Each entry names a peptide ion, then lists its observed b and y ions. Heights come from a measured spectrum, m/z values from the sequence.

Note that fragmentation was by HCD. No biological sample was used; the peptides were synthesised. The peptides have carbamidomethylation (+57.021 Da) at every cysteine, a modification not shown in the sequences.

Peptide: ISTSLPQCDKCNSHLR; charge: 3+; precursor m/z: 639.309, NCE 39
175.119 (40)(y1) 201.123 (28)(b2) 288.203 (16)(y2) 389.203 (3)(b4) 425.262 (16)(y3)
457.735 (6)(y7++) 502.287 (1)(b5) 512.294 (18)(y4) 515.248 (2)(y8++) 595.264 (27)(y9++)
626.337 (22)(y5) 659.293 (12)(y10++) 707.819 (100)(y11++) 764.361 (6)(y12++) 786.368 (46)(y6)
807.877 (3)(y13++) 858.401 (2)(y14++) 901.917 (3)(y15++) 914.463 (53)(y7) 1029.489 (28)(y8)
1189.520 (54)(y9) 1317.579 (15)(y10) 1414.631 (56)(y11)

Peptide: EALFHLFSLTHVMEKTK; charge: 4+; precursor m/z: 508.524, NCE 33
147.113 (39)(y1) 201.087 (10)(b2) 248.160 (30)(y2) 368.207 (3)(y6++) 376.255 (20)(y3)
436.737 (37)(y7++) 487.260 (56)(y8++) 505.298 (15)(y4) 524.285 (100)(y13+++) 543.802 (30)(y9++)
573.308 (66)(y14+++) 587.318 (70)(y10++) 611.003 (28)(y15+++) 634.682 (11)(y16+++) 636.339 (68)(y5)
660.853 (59)(y11++) 717.395 (95)(y12++) 735.407 (57)(y6) 785.924 (19)(y13++) 872.466 (24)(y7)
973.514 (17)(y8) 1086.598 (3)(y9)

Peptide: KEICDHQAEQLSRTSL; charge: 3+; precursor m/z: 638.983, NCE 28
110.071 (23)(immonium H) 132.102 (39)(y1) 219.134 (51)(y2) 258.145 (18)(b2) 371.229 (18)(b3)
392.176 (20)(b6++) 456.206 (100)(b7++) 491.724 (61)(b8++) 556.245 (74)(b9++) 563.315 (75)(y5)
620.275 (60)(b10++) 635.331 (44)(y11++) 676.399 (64)(y6) 676.817 (25)(b11++) 772.860 (32)(y13++)
783.345 (42)(b6) 804.457 (55)(y7) 829.402 (94)(y14++) 892.423 (15)(b15++) 893.923 (99)(y15++)
933.500 (60)(y8) 1004.537 (88)(y9) 1132.596 (25)(y10)

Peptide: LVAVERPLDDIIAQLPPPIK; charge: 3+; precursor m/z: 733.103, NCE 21
147.113 (5)(y1) 213.160 (21)(b2) 284.197 (6)(b3) 357.250 (3)(y3) 383.265 (2)(b4)
396.753 (4)(y7++) 432.271 (7)(y8++) 454.302 (12)(y4) 488.813 (8)(y9++) 497.290 (1)(b9++)
551.355 (100)(y5) 554.803 (11)(b10++) 611.346 (25)(b11++) 664.439 (20)(y6) 667.888 (27)(b12++)
703.406 (27)(b13++) 765.451 (2)(y14++) 765.462 (2)(b7) 767.435 (43)(b14++) 792.498 (22)(y7)
823.977 (37)(b15++) 863.535 (28)(y8) 872.504 (3)(b16++) 908.022 (8)(y16++) 957.557 (7)(y17++)
976.619 (11)(y9) 993.075 (48)(y18++) 993.573 (51)(b9) 1108.600 (9)(b10) 1221.684 (20)(b11)
1334.768 (6)(b12) 1405.805 (3)(b13) 1646.948 (2)(b15)

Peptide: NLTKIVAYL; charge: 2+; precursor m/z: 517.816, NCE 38
132.102 (100)(y1) 228.134 (45)(b2) 295.165 (56)(y2) 329.182 (22)(b3) 366.202 (2)(y3)
457.277 (9)(b4) 465.271 (2)(y4) 570.361 (33)(b5) 669.429 (21)(b6) 706.450 (4)(y6)
740.466 (21)(b7) 807.497 (6)(y7) 903.530 (2)(b8)

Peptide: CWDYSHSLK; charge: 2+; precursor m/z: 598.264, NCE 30
147.113 (18)(y1) 260.197 (5)(y2) 347.117 (21)(b2) 347.229 (16)(y3) 425.153 (2)(b6++)
425.209 (3)(y7++) 462.144 (22)(b3) 468.669 (6)(b7++) 484.288 (13)(y4) 518.248 (6)(y8++)
571.320 (24)(y5) 734.383 (30)(y6) 849.410 (100)(y7) 936.331 (4)(b7) 1035.489 (17)(y8)
1049.415 (4)(b8)

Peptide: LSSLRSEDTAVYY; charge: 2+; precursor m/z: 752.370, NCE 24
182.081 (8)(y1) 201.123 (1)(b2) 345.145 (82)(y2) 444.213 (3)(y3) 495.249 (3)(b9++)
515.250 (1)(y4) 530.767 (20)(b10++) 557.341 (1)(b5) 580.301 (18)(b11++) 616.298 (1)(y5)
661.833 (9)(b12++) 773.415 (1)(b7) 888.442 (4)(b8) 989.490 (3)(b9) 1060.527 (29)(b10)
1159.595 (100)(b11) 1303.616 (1)(y11) 1322.659 (6)(b12)

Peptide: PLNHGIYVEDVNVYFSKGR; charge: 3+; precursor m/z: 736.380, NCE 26
175.119 (2)(y1) 211.144 (7)(b2) 232.140 (8)(y2) 297.672 (4)(y5++) 325.187 (12)(b3)
360.235 (5)(y3) 379.203 (23)(y6++) 398.211 (8)(b7++) 428.737 (13)(y7++) 447.267 (19)(y4)
447.745 (6)(b8++) 462.246 (9)(b4) 485.759 (19)(y8++) 512.267 (10)(b9++) 519.267 (6)(b5)
535.293 (20)(y9++) 569.780 (74)(b10++) 592.807 (8)(y10++) 594.336 (43)(y5) 619.314 (21)(b11++)
632.352 (20)(b6) 657.328 (6)(y11++) 676.336 (54)(b12++) 706.862 (4)(y12++) 725.870 (28)(b13++)
757.399 (100)(y6) 788.394 (14)(y13++) 795.415 (14)(b7) 807.402 (3)(b14++) 844.936 (5)(y14++)
856.468 (26)(y7) 873.446 (27)(y15++) 894.483 (14)(b8) 941.976 (18)(y16++) 970.510 (45)(y8)
998.997 (13)(y17++) 1023.526 (9)(b9) 1055.539 (1)(y18++) 1069.579 (6)(y9) 1138.553 (33)(b10)
1184.606 (7)(y10) 1237.621 (12)(b11) 1313.648 (5)(y11) 1351.664 (12)(b12) 1450.733 (5)(b13)

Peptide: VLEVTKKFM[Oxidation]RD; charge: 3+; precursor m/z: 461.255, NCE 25
213.160 (13)(b2) 342.202 (3)(b3) 356.676 (1)(y5++) 420.723 (1)(y6++) 437.181 (1)(y3)
441.271 (1)(b4) 471.247 (7)(y7++) 520.781 (15)(y8++) 584.250 (2)(y4) 585.303 (100)(y9++)
641.845 (47)(y10++) 712.345 (2)(y5) 840.440 (1)(y6) 941.487 (1)(y7)

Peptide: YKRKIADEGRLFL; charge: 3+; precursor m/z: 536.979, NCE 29
132.102 (29)(y1) 279.170 (13)(y2) 288.684 (8)(b4++) 292.166 (4)(b2) 345.227 (58)(b5++)
380.745 (87)(b6++) 425.227 (1)(y7++) 438.259 (100)(b7++) 448.267 (4)(b3) 460.745 (1)(y8++)
502.780 (40)(b8++) 517.287 (3)(y9++) 548.355 (3)(y4) 576.362 (19)(b4) 581.335 (4)(y10++)
605.377 (56)(y5) 609.341 (15)(b10++) 659.385 (39)(y11++) 665.883 (17)(b11++) 689.446 (10)(b5)
723.433 (35)(y12++) 734.420 (73)(y6) 739.417 (43)(b12++) 760.483 (7)(b6) 849.446 (61)(y7)
875.510 (4)(b7) 920.484 (46)(y8) 1033.568 (2)(y9)

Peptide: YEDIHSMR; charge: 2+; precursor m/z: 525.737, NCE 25
175.119 (5)(y1) 265.629 (4)(y4++) 293.113 (38)(b2) 306.159 (5)(y2) 322.171 (4)(y5++)
379.684 (50)(y6++) 393.191 (32)(y3) 408.140 (53)(b3) 444.206 (26)(y7++) 521.224 (3)(b4)
530.250 (77)(y4) 643.334 (24)(y5) 658.283 (17)(b5) 745.315 (4)(b6) 758.361 (100)(y6)
887.404 (24)(y7)

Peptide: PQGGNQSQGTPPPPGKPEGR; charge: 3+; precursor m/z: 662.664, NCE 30
226.119 (6)(b2) 232.140 (5)(y2) 283.140 (2)(b3) 370.706 (4)(y7++) 419.233 (24)(y8++)
454.204 (3)(b5) 458.236 (6)(y4) 467.759 (29)(y9++) 516.285 (100)(y10++) 582.263 (6)(b6)
643.352 (3)(y6) 669.295 (3)(b7) 702.865 (2)(y14++) 740.405 (15)(y7) 797.354 (3)(b8)
837.458 (32)(y8) 854.375 (3)(b9) 880.937 (8)(y18++) 934.510 (25)(y9) 955.423 (18)(b10)
1031.563 (23)(y10) 1189.632 (2)(y12)